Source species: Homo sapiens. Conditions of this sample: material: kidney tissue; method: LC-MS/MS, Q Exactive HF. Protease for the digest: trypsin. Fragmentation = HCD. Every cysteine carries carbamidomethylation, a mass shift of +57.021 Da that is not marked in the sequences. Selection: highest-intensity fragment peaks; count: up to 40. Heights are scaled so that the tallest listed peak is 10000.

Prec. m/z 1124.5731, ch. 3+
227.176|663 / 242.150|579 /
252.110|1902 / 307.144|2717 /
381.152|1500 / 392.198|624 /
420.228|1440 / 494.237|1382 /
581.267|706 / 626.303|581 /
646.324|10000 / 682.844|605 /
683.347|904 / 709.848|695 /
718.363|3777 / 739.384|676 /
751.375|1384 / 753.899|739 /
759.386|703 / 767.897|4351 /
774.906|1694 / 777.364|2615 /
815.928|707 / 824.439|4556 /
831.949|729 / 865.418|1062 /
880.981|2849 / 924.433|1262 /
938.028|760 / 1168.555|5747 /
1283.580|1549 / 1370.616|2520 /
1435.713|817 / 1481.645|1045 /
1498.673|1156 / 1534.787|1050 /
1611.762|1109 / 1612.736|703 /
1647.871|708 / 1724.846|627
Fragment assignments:
307.144 y2
420.228 y3
646.324 y5
777.364 y6
924.433 y7
1168.555 y9
1283.580 y10
1370.616 y11
1498.673 y12
1611.762 y13
1724.846 y14
252.110 b2
381.152 b3
494.237 b4
581.267 b5
751.375 b7
865.418 b8
626.303 b11^2
682.844 b12^2
1435.713 b13
718.363 b13^2
1534.787 b14
767.897 b14^2
1647.871 b15
824.439 b15^2
880.981 b16^2
1481.645 y12-17
709.848 b13-17^2
759.386 b14-17^2
815.928 b15-17^2
227.176 int. LL
242.150 int. LQ
392.198 int. PFF
683.347 b12^2 iso1
Top candidate: NHELSGLNKEELAVLLLQSDPFFMPEICK
Estimated confidence: very high
Lower-ranked matches: -
Mods: only the fixed ones | Elemental formula: C151H239N37O46S2 | Precursor error: +1.0 ppm | Organism: Homo sapiens | Order not fixed by the main ion series: N1-H2, G6-L7, K9-E11, P21-F22, P25-E26, C28-K29